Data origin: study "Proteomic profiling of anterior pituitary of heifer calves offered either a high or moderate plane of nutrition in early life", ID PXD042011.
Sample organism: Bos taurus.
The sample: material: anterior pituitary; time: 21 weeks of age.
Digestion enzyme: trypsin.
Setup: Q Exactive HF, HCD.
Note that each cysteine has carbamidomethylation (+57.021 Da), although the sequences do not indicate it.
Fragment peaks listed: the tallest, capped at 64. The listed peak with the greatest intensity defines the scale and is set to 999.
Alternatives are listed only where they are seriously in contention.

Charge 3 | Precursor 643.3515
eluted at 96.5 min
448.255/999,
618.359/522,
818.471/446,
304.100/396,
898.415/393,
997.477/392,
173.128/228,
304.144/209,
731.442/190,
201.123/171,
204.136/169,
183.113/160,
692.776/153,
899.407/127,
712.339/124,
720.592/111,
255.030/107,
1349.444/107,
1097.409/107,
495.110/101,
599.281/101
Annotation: y4 (448.255), y6 (618.359), y8 (818.471), b9 (898.415), b10 (997.477), int VT-CO (173.128), y7 (731.442), int VT (201.123), y2 (204.136), int VT-H2O (183.113), b7 (712.339)
Top hit: LPGDVTEGEVISLGLPFGK
ID confidence: 90%
Mods: none
Calculated monoisotopic mass: 1927.0302 Da
Error: +1.3 ppm
Bonds covered: 8 of 18
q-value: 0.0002
Residues the ladder does not order: L1-E7, G8-E9, G14-L15, P16-F17, G18-K19